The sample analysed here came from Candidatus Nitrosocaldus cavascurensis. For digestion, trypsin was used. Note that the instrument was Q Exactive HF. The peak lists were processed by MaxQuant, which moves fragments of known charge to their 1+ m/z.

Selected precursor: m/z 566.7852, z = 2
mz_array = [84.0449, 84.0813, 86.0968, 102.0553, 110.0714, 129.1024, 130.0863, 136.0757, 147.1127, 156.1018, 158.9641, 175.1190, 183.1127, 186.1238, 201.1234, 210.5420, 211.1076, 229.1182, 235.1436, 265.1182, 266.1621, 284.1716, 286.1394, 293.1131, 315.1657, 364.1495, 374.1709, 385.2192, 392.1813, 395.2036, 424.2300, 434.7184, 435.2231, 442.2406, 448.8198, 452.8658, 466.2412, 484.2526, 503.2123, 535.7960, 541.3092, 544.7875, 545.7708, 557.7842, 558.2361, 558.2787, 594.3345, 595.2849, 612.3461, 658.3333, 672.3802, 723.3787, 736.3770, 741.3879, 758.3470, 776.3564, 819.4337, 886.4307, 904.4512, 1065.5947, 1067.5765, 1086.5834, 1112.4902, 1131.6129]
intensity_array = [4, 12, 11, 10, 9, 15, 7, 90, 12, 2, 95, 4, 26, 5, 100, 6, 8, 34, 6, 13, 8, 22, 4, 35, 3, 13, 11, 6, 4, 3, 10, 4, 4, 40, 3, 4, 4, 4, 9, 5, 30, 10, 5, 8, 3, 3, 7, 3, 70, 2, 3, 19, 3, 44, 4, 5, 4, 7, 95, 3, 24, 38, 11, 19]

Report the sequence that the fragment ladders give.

The precursor ion (m/z 566.7852, charge 2+) has a neutral mass of 1131.556 Da.

y ions: C-terminus first, starting mass water plus a proton (19.018):
y1 147.1127: +128.0949 = K
y2 284.1716: +137.0589 = H
y3 385.2192: +101.0476 = T
y4 442.2406: +57.0214 = G
y5 541.3092: +99.0686 = V
y6 612.3461: +71.0369 = A
y7 741.3879: +129.0418 = E
y8 904.4512: +163.0633 = Y
From the final y ion to the full peptide (MH+): 228.11 = perhaps D + L/I, or E + V, or M + P (order unknown)

The b ladder begins at 1.007 (a proton) and is read from the N-terminus:
b2 229.1182: +228.1109 = perhaps D + L/I, or E + V, or M + P (order unknown)
b3 392.1813: +163.0631 = Y

The steps fix <228.1109>YEAVGTHK, where a mass stands for residues that they leave open.

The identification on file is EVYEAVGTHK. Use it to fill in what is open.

228.1109: EV, 228.111 by calculation
Whole peptide: calculated 1131.556 Da, measured 1131.556.

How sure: 0.99
Peak assignments: 201.1234 (a2), 904.4512 (y8), 136.0757 (immonium Y), 612.3461 (y6), 741.3879 (y7), 442.2406 (y4), 293.1131 (internal YE), 229.1182 (b2), 541.3092 (y5), 284.1716 (y2), 723.3787 (y7-H2O), 129.1024 (y1-H2O), 364.1495 (internal YEA), 265.1182 (internal YE-CO), 147.1127 (y1), 84.0813 (immonium K-NH3), 374.1709 (b3-H2O), 424.2300 (y4-H2O), 102.0553 (a1), 110.0714 (immonium H), 503.2123 (b4-H2O), 266.1621 (y2-H2O), 557.7842 (precursor-H2O++), 211.1076 (b2-H2O), 130.0863 (y1-NH3), 594.3345 (y6-H2O), 385.2192 (y3), 392.1813 (b3), 84.0449 (immonium E-H2O), 395.2036 (internal VGTH)